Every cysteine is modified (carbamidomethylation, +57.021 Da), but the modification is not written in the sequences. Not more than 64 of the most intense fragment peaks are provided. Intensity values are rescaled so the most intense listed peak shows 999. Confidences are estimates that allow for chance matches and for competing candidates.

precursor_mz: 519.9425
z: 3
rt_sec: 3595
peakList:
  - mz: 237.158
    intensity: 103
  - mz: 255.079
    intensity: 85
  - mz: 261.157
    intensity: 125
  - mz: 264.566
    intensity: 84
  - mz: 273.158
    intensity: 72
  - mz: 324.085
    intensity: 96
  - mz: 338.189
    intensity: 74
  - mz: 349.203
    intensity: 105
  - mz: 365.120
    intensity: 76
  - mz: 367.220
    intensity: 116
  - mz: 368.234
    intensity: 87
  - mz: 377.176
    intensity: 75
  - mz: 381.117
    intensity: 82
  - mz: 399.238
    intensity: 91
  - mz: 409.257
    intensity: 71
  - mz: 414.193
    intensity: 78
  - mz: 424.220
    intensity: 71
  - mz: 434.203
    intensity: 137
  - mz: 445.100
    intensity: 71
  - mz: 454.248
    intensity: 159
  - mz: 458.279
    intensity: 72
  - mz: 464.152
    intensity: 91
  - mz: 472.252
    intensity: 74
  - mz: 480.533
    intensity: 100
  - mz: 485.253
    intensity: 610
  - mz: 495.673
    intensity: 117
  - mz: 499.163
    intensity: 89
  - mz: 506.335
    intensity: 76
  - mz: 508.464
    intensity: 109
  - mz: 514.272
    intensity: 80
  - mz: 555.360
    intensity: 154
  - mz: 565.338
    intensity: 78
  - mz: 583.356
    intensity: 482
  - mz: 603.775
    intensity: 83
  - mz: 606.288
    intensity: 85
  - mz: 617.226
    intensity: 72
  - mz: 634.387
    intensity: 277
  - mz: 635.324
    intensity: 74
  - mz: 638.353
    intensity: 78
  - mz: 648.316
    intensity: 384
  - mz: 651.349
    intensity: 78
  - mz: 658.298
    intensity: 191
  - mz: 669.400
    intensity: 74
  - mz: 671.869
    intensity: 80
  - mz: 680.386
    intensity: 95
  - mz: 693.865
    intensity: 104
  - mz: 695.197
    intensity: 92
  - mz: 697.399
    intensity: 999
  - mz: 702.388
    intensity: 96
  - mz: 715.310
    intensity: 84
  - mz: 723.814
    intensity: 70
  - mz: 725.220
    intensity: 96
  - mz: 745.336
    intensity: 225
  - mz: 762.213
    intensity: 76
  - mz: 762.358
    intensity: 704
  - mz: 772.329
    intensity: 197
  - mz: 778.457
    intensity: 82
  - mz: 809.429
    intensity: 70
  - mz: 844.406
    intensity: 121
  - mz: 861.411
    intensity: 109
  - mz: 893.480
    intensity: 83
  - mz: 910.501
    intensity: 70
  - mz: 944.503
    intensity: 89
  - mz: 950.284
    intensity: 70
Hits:
1) KNLNLNVNYFYR, 90%
Elemental formula: C72H108N20O19 | Precursor mass error: -2.8 ppm | Cleavages seen: 5 of 11 | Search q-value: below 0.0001 | Protein match: Iron complex outermembrane recepter protein (SAMN05444388_102383, A0A1M5J4K2) | Organism: Flavobacterium johnsoniae | Precursor neutral mass: 1556.806 Da | Stretches of unproven order: K1-L5, F10-R12
Fragment annotation: {"349.203": "b6++", "485.253": "y3+", "514.272": "precursor-NH3+++", "555.360": "a5+", "565.338": "b5-H2O+", "583.356": "b5+", "648.316": "y4+", "669.400": "a6+", "697.399": "b6+", "745.336": "y5-NH3+", "762.358": "y5+", "778.457": "b7-H2O+", "844.406": "y6-NH3+", "893.480": "b8-NH3+", "910.501": "b8+"}

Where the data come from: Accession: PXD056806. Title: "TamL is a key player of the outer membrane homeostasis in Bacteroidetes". Material from Flavobacterium johnsoniae was analysed. Sample details: medium: CYE medium. Peptides were produced with trypsin as the protease. Instrument for these spectra: timsTOF Pro.